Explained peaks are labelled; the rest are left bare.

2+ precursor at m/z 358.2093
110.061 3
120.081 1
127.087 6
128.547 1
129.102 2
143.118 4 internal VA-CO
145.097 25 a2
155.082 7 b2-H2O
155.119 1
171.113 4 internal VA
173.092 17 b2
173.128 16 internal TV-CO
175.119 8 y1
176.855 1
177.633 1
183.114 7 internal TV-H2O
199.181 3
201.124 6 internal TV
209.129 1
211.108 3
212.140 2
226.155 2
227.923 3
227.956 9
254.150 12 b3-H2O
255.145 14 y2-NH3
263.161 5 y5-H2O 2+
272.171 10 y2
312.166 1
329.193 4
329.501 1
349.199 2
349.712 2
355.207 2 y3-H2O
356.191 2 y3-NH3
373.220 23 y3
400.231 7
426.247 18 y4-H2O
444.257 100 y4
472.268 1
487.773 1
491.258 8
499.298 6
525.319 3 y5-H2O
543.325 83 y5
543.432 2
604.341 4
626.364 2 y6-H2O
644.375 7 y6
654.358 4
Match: ATVATPR (confident, 99%)
Modifications: none
Calculated monoisotopic mass: 714.4024 Da
Error: +2.2 ppm
Intensity explained: 82%
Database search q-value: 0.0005
Residues the ladder does not order: none

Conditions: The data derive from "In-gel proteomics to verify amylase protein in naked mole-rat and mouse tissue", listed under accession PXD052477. Species listed for the study: Mus musculus and Heterocephalus glaber. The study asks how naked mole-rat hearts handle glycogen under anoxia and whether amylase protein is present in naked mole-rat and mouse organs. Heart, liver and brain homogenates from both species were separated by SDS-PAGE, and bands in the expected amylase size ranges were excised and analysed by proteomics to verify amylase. Experimental condition: extract: in-gel tryptic digest. Protein cleavage by trypsin. MS instrument: Orbitrap Exploris 480 | fragmentation: HCD.